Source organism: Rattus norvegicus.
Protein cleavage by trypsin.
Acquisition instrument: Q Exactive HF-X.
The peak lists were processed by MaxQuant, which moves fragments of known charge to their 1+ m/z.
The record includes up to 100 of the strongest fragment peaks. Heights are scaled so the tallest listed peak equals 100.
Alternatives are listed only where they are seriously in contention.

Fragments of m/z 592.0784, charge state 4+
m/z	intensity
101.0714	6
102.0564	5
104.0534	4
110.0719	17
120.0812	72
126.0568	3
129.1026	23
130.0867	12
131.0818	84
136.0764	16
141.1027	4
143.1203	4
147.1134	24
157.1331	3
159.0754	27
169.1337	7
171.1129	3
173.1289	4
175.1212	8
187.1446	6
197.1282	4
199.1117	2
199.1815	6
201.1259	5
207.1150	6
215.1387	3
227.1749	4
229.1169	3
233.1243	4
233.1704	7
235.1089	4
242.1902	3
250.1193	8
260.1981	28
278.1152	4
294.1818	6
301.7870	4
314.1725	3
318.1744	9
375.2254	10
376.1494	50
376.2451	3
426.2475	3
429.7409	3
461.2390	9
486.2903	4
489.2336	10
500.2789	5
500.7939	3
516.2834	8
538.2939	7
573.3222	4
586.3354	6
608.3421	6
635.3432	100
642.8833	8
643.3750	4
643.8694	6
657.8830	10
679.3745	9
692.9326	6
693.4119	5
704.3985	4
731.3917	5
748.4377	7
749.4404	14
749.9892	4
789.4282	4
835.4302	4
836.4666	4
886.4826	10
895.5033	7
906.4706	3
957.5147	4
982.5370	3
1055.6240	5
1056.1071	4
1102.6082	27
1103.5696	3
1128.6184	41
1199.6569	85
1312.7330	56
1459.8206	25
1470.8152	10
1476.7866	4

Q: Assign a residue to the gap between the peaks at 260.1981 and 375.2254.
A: Taking the difference yields 115.0273, in agreement with aspartate (D), residue mass 115.0269.

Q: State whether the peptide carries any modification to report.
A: No modification to report.

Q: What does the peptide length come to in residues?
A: 21 amino acid residues.

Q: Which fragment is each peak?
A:
- 147.1134: y1+
- 260.1981: y2+
- 375.2254: y3+
- 538.2939: y4+
- 635.3432: y5+
- 318.1744: y5++
- 748.4377: y6+
- 895.5033: y7+
- 957.5147: y16++
- 159.0754: b2+
- 679.3745: b13++
- 1470.8152: b14+
- 129.1026: y1-H2O+
- 130.0867: y1-NH3+
- 731.3917: y6-NH3+
- 131.0818: a2+
- 143.1203: int LG-CO
- 169.1337: int PV-CO
- 171.1129: int LG
- 197.1282: int PV
- 294.1818: int PPV
- 314.1725: int LEA
- 376.1494: int PYD
- 461.2390: int EALF
- 489.2336: int LPYD
- 102.0564: immonium E
- 110.0719: immonium H
- 120.0812: immonium F
- 136.0764: immonium Y

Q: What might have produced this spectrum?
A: SAPPVLGREHLEALFLPYDLK [0.99]

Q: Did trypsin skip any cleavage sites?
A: Missed cleavages: 1; C-terminal to R8.